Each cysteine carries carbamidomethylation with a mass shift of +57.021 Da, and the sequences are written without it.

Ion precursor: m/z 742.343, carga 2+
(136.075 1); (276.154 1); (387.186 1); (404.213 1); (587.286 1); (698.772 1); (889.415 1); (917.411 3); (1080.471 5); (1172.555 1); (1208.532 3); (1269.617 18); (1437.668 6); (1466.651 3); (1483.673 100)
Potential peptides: {"SRAEAESWYQT(fo)K": 0.40, "something unlisted": 0.60}
Fragment assignments:
136.075 Y immonium
276.154 y(2)
387.186 y(3)-NH3
404.213 y(3)
889.415 a(8)
917.411 b(8)
1080.471 b(9)
1208.532 b(10)
1483.673 parent

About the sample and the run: The material is from Mus musculus. For digestion, trypsin was used. Instrument: Orbitrap Fusion Lumos. Where isotope peaks gave a fragment's charge, it was converted to its singly charged m/z.